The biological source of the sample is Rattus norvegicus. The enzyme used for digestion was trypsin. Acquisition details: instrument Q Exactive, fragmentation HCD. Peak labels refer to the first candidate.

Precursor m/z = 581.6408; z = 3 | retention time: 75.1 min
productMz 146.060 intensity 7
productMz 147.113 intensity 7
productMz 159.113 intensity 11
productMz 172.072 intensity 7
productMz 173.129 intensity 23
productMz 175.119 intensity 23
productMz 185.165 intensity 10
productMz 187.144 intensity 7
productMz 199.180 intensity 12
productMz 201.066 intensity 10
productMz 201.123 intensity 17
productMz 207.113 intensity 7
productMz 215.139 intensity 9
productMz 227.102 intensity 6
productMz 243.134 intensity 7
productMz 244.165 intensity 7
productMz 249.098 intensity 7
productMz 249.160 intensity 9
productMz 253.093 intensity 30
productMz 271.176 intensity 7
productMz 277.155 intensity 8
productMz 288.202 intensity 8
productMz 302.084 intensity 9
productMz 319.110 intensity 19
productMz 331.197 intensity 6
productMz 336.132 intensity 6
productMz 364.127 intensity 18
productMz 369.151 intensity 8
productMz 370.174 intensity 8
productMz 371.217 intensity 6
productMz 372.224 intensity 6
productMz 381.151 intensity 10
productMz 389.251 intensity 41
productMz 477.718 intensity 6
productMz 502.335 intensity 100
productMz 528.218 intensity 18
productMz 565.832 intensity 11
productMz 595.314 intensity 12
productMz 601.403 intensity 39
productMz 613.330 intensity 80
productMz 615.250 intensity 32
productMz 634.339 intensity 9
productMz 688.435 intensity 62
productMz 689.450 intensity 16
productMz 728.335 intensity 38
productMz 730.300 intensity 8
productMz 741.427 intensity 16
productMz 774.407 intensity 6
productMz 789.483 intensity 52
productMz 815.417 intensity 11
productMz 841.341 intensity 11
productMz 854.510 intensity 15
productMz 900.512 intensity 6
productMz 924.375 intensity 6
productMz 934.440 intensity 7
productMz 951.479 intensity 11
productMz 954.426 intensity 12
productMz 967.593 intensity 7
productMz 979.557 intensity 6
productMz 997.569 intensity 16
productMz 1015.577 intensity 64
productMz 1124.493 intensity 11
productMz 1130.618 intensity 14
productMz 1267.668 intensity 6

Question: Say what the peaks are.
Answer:
173.129	a2
175.119	y1
187.144	internal LT-CO
201.123	b2
215.139	internal LT
227.102	internal PE
253.093	internal HD
271.176	y2-NH3
288.202	y2
372.224	y3-NH3
381.151	internal QHD
389.251	y3
477.718	b8^2
502.335	y4
528.218	internal FQHD
601.403	y5
634.339	y11^2
688.435	y6
728.335	b6
789.483	y7
815.417	y14^2
900.512	y8-H2O
954.426	b8
997.569	y9-H2O
1015.577	y9
1124.493	b10-H2O
1267.668	y11

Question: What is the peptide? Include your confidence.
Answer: LSFQHDPETSVLTLR
Confidence: 0.99
Lower-ranked matches: none

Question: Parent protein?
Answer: Glucosidase II alpha subunit (Ganab, D3ZAN3), residues 937 to 951; the same sequence is also encoded elsewhere (other genes: 1).

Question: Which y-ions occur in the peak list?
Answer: y1, y2, y3, y4, y5, y6, y7, y9, y11 and y14.

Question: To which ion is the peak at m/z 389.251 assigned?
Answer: m/z 389.251: y3, the last 3 residues (TLR), charge 1+.

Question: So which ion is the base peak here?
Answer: m/z 502.335 = y4; the last 4 residues (LTLR), charge 1+.